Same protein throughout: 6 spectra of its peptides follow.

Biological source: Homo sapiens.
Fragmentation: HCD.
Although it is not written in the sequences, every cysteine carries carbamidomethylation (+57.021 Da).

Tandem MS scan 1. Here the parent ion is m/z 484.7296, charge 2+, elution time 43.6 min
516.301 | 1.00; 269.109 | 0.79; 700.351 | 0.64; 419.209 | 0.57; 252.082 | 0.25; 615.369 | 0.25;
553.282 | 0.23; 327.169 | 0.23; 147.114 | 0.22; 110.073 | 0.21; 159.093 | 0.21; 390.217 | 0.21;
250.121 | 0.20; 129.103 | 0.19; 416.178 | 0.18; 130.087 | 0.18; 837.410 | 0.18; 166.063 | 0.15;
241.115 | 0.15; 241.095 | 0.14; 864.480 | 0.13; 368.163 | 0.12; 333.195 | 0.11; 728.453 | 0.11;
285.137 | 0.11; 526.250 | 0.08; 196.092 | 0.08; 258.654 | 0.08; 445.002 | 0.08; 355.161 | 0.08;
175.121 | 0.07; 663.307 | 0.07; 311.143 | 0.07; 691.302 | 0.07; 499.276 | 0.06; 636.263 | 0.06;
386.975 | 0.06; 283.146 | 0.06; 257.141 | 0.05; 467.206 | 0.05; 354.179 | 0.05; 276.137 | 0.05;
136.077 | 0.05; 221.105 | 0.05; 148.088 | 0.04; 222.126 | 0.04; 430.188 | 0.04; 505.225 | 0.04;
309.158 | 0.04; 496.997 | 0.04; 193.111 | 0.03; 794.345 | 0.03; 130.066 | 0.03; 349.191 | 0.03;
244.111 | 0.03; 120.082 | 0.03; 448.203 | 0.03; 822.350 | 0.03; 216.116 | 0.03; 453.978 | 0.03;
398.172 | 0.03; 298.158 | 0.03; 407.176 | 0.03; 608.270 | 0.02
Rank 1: MHFYGWK
Posterior probability: 99%
Peak identities:
imm H: 110.073
imm F: 120.082
y(1)-H2O: 129.103
y(1)-NH3: 130.087
imm Y: 136.077
y(1): 147.114
imm W: 159.093
internal GW-CO: 216.116
a(2): 241.115
internal GW: 244.111
internal HF-CO: 257.141
b(2): 269.109
internal FY-CO: 283.146
internal HF: 285.137
internal FY: 311.143
y(2): 333.195
internal FYG: 368.163
y(3): 390.217
b(3)-H2O: 398.172
internal YGW: 407.176
b(3): 416.178
y(6)²⁺: 419.209
internal HFY: 448.203
internal HFYG: 505.225
y(4): 553.282
a(5): 608.270
b(5): 636.263
y(5): 700.351
b(6): 822.350
y(6): 837.410

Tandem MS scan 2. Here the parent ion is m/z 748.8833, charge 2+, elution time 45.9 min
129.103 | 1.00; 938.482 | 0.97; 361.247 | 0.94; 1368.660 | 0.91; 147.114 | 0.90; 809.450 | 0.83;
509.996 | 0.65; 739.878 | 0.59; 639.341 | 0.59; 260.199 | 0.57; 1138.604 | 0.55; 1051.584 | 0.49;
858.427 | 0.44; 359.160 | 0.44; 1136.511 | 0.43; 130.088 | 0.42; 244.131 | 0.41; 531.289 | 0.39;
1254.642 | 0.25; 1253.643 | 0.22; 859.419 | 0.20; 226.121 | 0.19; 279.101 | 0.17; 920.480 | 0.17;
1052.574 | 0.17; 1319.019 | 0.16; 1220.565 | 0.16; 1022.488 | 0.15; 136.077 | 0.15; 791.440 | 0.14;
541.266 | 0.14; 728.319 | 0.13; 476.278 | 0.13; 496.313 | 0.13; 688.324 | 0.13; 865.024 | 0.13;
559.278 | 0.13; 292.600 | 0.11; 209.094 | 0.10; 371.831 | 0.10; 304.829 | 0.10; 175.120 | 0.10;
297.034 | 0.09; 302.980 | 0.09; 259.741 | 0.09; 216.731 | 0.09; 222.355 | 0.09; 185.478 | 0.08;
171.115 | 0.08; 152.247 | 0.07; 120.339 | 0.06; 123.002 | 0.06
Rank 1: KDDSIEGIYDTLK
Posterior probability: 99%
Peak identities:
y(1)-H2O: 129.103
y(1)-NH3: 130.088
imm Y: 136.077
y(1): 147.114
internal GI: 171.115
b(2)-H2O: 226.121
b(2): 244.131
y(2): 260.199
internal YD: 279.101
b(3): 359.160
y(3): 361.247
y(4): 476.278
b(5)-H2O: 541.266
b(5): 559.278
y(5): 639.341
b(6): 688.324
b(7)-NH3: 728.319
prec-H2O²⁺: 739.878
y(7)-H2O: 791.440
y(7): 809.450
b(8): 858.427
y(8)-H2O: 920.480
y(8): 938.482
y(9): 1051.584
b(10): 1136.511
y(10): 1138.604
b(11)-NH3: 1220.565
y(11): 1253.643
y(11) M+1: 1254.642
y(12): 1368.660

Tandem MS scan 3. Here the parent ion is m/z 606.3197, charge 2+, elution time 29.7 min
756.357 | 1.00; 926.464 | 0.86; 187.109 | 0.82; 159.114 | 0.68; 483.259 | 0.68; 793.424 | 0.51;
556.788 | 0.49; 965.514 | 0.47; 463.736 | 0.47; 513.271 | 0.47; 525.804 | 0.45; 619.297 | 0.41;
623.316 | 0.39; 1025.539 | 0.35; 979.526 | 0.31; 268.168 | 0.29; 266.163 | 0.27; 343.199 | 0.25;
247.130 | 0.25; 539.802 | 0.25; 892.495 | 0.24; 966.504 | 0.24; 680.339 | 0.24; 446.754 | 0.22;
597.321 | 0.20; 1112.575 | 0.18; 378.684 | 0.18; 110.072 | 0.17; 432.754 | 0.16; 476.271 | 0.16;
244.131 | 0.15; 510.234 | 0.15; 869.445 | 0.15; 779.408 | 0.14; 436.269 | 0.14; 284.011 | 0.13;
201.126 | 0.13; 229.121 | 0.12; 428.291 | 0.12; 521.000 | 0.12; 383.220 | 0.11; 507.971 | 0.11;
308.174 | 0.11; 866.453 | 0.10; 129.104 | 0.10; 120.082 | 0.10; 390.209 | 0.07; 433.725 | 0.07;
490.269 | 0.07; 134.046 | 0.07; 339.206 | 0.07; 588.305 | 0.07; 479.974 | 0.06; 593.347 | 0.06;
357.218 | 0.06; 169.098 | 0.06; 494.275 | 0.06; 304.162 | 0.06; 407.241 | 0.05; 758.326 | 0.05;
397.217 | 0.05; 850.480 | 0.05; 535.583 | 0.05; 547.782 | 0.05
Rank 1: VSVGIHKEDID
Posterior probability: 99%
Peak identities:
imm H: 110.072
y(1): 134.046
a(2): 159.114
b(2)-H2O: 169.098
b(2): 187.109
y(2)-H2O: 229.121
internal SVG: 244.131
y(2): 247.130
internal HK: 266.163
b(3)-H2O: 268.168
internal GIH: 308.174
b(4): 343.199
internal SVGI: 357.218
y(6)²⁺: 378.684
internal VGIH: 407.241
internal GIHK: 436.269
y(8)²⁺: 463.736
b(9)²⁺: 483.259
internal HKED: 510.234
y(9)²⁺: 513.271
b(10)²⁺: 539.802
y(10)-H2O²⁺: 547.782
y(10)²⁺: 556.788
b(6): 593.347
prec-H2O²⁺: 597.321
y(5): 619.297
y(6): 756.357
b(8): 850.480
y(7): 869.445
y(8): 926.464
b(9): 965.514
y(9): 1025.539
y(10): 1112.575

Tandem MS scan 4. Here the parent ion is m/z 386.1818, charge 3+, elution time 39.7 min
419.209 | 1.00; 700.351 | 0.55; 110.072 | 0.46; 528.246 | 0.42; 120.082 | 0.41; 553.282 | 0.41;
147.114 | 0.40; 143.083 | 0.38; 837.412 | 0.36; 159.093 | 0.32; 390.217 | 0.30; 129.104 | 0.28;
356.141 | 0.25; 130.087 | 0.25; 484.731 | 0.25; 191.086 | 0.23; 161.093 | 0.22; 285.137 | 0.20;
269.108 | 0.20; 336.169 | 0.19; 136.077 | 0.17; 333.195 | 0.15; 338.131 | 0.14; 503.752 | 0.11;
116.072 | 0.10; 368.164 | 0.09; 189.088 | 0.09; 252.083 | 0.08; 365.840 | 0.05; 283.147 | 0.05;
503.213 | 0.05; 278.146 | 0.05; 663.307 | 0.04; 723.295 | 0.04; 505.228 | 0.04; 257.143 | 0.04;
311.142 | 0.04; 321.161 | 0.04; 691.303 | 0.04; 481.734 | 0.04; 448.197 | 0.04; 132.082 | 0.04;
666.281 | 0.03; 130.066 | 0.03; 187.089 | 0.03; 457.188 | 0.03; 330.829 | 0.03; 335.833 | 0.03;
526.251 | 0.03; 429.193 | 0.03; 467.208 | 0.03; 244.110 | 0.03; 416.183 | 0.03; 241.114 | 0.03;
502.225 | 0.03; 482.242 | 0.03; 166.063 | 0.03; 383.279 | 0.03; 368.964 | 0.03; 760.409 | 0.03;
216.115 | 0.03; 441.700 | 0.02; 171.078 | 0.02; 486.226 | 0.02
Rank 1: TSMHFYGWK
Posterior probability: 99%
Peak identities:
imm H: 110.072
imm F: 120.082
y(1)-H2O: 129.104
y(1)-NH3: 130.087
imm Y: 136.077
y(1): 147.114
imm W: 159.093
a(2): 161.093
b(2)-H2O: 171.078
b(2): 189.088
internal GW-CO: 216.115
internal MH-CO: 241.114
internal GW: 244.110
internal HF-CO: 257.143
internal MH: 269.108
internal FY-CO: 283.147
internal HF: 285.137
internal FY: 311.142
y(2): 333.195
internal SMH-H2O: 338.131
internal SMH: 356.141
internal FYG: 368.164
y(3): 390.217
y(6)²⁺: 419.209
a(4): 429.193
b(4): 457.188
y(7)²⁺: 484.731
internal SMHF: 503.213
y(8)²⁺: 528.246
y(4): 553.282
y(5): 700.351
y(6): 837.412

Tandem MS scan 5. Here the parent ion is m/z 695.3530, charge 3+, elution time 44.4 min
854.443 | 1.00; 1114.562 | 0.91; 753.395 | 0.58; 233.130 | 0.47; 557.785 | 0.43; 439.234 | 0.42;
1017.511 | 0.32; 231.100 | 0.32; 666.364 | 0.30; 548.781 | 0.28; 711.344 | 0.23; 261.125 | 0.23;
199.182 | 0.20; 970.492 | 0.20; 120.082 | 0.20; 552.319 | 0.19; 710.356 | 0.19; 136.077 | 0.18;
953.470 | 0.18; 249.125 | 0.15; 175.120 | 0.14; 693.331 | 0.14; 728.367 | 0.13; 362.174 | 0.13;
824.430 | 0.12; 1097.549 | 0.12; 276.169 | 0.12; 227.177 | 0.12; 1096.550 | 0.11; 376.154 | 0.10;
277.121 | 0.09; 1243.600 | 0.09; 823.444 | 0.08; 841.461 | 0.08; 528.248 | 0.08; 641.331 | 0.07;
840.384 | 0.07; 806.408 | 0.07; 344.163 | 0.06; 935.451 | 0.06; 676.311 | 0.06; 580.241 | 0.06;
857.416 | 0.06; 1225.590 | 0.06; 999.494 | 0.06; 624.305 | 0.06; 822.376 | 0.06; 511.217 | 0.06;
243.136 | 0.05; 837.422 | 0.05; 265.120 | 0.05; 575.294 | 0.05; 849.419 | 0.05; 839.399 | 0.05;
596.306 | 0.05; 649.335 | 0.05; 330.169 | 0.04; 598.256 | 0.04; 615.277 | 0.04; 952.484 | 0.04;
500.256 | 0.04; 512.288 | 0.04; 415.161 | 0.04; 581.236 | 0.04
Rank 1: ILGNNESIEPYTSNIYTR
Posterior probability: 99%
Peak identities:
imm Y: 136.077
y(1): 175.120
a(2): 199.182
b(2): 227.177
internal PY-CO: 233.130
internal IE: 243.136
internal PY: 261.125
internal YT: 265.120
y(2): 276.169
internal ESI: 330.169
internal PYT-H2O: 344.163
internal PYT: 362.174
internal GNNE: 415.161
y(3): 439.234
y(8)-H2O²⁺: 500.256
b(5): 512.288
y(9)-H2O²⁺: 548.781
y(4): 552.319
y(9)²⁺: 557.785
b(6)-NH3: 624.305
b(6): 641.331
y(5)-NH3: 649.335
y(5): 666.364
b(7)-H2O: 710.356
b(7): 728.367
y(6): 753.395
b(8)-H2O: 823.444
b(8)-NH3: 824.430
y(7)-NH3: 837.422
y(7): 854.443
b(9)-H2O: 952.484
b(9)-NH3: 953.470
b(9): 970.492
y(8)-H2O: 999.494
y(8): 1017.511
y(9)-H2O: 1096.550
y(9)-H2O M+1: 1097.549
y(9): 1114.562
y(10)-H2O: 1225.590
y(10): 1243.600

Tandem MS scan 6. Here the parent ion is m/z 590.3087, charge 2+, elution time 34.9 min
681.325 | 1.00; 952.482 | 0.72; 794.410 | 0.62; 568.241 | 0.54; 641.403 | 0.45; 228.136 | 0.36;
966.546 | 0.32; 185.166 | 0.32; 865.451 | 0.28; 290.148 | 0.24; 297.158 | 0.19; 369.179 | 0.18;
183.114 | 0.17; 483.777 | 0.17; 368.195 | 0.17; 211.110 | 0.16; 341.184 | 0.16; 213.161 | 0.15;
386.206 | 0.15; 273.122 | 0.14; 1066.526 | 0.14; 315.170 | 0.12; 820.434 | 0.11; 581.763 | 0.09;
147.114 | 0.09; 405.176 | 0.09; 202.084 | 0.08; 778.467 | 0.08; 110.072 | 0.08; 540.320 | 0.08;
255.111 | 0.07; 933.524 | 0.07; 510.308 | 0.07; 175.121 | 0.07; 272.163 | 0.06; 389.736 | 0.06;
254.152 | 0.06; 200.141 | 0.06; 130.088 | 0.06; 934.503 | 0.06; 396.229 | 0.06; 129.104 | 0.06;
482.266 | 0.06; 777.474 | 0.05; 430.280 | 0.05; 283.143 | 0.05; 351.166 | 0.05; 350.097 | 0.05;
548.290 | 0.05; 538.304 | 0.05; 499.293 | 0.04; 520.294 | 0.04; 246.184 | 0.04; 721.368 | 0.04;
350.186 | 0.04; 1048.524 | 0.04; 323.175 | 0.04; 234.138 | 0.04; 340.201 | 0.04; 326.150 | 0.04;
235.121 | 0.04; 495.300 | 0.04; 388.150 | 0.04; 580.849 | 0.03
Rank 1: LNSAIIYDRD
Posterior probability: 99%
Peak identities:
a(2): 200.141
internal NS: 202.084
b(2)-NH3: 211.110
b(2): 228.136
internal SAI-H2O: 254.152
internal SAI: 272.163
y(2)-NH3: 273.122
y(2): 290.148
b(3)-H2O: 297.158
b(3): 315.170
b(4)-H2O: 368.195
b(4)-NH3: 369.179
b(4): 386.206
y(3)-NH3: 388.150
y(3): 405.176
b(5)-NH3: 482.266
b(5): 499.293
internal IYDR: 548.290
y(4): 568.241
y(5): 681.325
y(6): 794.410
y(7): 865.451
y(8): 952.482
y(9)-H2O: 1048.524
y(9): 1066.526

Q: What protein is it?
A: Ribonucleoside-diphosphate reductase large subunit (RRM1, P23921).

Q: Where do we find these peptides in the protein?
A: LNSAIIYDRD (131-140), VSVGIHKEDID (174-184), KDDSIEGIYDTLK (224-236), ILGNNESIEPYTSNIYTR (610-627), TSMHFYGWK (721-729), MHFYGWK (723-729).

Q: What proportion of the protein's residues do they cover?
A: covered=61; length=792 residues; coverage=8%